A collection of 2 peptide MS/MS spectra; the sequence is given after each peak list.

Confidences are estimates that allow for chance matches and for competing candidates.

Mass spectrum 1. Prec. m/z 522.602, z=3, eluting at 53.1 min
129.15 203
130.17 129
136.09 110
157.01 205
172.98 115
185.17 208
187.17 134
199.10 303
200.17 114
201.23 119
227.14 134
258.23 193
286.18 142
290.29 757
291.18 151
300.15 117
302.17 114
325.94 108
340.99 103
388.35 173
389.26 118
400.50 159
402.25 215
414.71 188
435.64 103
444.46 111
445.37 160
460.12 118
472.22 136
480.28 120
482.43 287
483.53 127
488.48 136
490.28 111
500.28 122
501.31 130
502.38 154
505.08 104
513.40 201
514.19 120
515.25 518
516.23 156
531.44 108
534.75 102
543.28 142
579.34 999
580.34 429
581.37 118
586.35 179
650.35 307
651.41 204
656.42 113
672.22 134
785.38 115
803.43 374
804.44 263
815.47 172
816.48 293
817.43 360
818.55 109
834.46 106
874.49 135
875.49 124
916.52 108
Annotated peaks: 579.34 [y5], 290.29 [y5^2], 580.34 [y5+i], 803.43 [b7], 650.35 [y6], 482.43 [y4], 402.25 [b7^2], 129.15 [y1-18], 586.35 [b11^2], 483.53 [y4+i], 500.28 [b4-18], 325.94 [y6^2], 916.52 [b8], 834.46 [y8]
Suggested sequence: MQ[Deamidated]KEITALAPSTM[Oxidation]K
Reliability: high, 98%
Residues whose order the peaks leave open: M1-T6, T12-K14

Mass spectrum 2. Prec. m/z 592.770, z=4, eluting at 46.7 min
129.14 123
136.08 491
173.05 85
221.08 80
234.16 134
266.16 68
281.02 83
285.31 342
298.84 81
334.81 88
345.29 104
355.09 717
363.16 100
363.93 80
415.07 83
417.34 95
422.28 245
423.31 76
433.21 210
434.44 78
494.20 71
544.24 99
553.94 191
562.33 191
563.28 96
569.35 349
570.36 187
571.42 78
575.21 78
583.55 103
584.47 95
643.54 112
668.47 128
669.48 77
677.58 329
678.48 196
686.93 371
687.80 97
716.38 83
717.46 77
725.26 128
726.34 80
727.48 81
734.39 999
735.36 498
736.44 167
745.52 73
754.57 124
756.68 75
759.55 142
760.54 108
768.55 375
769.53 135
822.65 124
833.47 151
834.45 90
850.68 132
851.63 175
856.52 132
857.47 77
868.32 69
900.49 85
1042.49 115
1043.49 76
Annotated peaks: 734.39 [y7], 735.36 [y7+i], 136.08 [imm Y], 768.55 [b14^2], 686.93 [b13^2], 569.35 [b5], 285.31 [b5^2], 422.28 [b4], 433.21 [y4], 562.33 [y5], 833.47 [y8], 759.55 [b14-18^2], 234.16 [y2], 856.52 [b8], 725.26 [b7], 668.47 [b6], 822.65 [y15^2], 129.14 [y1-18], 1042.49 [b10], 643.54 [b12^2], 363.16 [b7^2], 417.34 [y8^2], 834.45 [y8+i], 334.81 [b6^2], 900.49 [y17^2], 716.38 [y7-18], 857.47 [b8+i], 423.31 [b4+i], 1043.49 [b10+i], 266.16 [b2]
Suggested sequence: HQGVM[Oxidation]VGMGQ[Deamidated]KDSYVGDEAQSK
Reliability: fairly high, 95%
Residues whose order the peaks leave open: H1-Q2, G3-V4, G9-Q10, K11-D12, G16-D17, A19-Q20, S21-K22

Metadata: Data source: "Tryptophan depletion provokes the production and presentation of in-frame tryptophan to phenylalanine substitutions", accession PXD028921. Sampled organism(s): Homo sapiens. Cells treated with MG-132 (10 µM, 4 h), lysed, anti-V5 pulldown on protein G Dynabeads, short SDS-PAGE lane, in-gel trypsin digestion; nanoLC-MS/MS on an Orbitrap Fusion with 90-min gradient. Proteins were digested with trypsin. Ion dissociation was performed by HCD. Fragment masses are of low resolution, good to about 0.5 m/z.